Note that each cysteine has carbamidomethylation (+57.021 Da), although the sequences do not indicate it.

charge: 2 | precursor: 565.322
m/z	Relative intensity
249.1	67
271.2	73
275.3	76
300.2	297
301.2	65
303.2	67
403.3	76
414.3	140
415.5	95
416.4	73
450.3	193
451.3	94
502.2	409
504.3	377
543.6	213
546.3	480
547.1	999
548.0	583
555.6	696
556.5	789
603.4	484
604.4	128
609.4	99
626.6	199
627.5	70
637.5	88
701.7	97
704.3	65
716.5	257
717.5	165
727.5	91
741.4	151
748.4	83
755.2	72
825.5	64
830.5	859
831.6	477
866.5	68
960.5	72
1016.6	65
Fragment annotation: y3 275.3, y4 403.3, y5 504.3, y6 603.4, y7 716.5, y8 830.5, y9 1016.6, b2 300.2, b3 414.3, b6 727.5, b5-NH3 609.4, prec-H2O++ 556.5, y6 isotope 604.4, y8 isotope 831.6
Peptide: LWNLVTQGAK (high, 99%)
Modifications: none | Theoretical neutral mass: 1128.6291 Da | Intensity explained: 44% | Cleavages seen: 7 of 9 | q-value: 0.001 | Order taken from the database: G8-K10

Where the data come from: Protease: trypsin. Source instrument: LTQ Orbitrap Velos. The fragment scans are low resolution (about ±0.5 m/z).